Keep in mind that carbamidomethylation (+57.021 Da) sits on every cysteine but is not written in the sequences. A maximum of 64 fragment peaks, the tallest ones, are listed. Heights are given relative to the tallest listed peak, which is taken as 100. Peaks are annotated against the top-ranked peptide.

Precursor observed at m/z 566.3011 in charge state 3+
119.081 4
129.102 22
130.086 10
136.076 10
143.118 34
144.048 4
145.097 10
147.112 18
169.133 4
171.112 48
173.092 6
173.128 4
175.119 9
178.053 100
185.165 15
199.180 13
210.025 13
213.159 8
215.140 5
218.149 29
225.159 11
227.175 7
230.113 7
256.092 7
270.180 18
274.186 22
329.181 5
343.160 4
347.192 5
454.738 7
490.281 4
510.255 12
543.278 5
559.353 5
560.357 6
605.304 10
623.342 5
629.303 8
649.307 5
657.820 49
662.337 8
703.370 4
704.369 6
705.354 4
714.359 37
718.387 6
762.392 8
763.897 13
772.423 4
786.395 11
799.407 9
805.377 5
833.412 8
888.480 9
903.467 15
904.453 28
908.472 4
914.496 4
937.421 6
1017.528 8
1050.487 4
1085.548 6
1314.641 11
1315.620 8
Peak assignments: y12++ (657.820) | b2 (171.112) | y13++ (714.359) | a2 (143.118) | y2 (218.149) | y1-H2O (129.102) | b3 (270.180) | y1 (147.112) | int VL-CO (185.165) | y14++ (763.897) | y4 (510.255) | y12 (1314.641) | y6 (786.395) | immonium Y (136.076) | y1-NH3 (130.086) | y15++ (799.407) | y11++ (629.303) | int VL (213.159) | y9 (1085.548) | y5 (623.342) | y3-H2O (329.181) | y12-NH3++ (649.307) | y9++ (543.278) | y3 (347.192) | y7 (914.496) | y13-H2O++ (705.354) | int LGGD (343.160)
Candidates, best first:
#1 VAVLGGDGNKYIYEAK (prob. 0.99)
PTMs: none
Intensity explained: 51%
Bond coverage: 13 of 15
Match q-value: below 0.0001
Taxon: Bacillus atrophaeus
Measured neutral mass: 1695.881 Da

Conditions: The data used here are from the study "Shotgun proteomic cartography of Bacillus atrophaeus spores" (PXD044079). The analysed material came from Bacillus atrophaeus ATCC 9372. Conditions of this sample: strain: ATCC 9372; material: spores; extract: SDS-PAGE single band, trypsin digest. enzyme=trypsin. These spectra were measured on Q Exactive HF.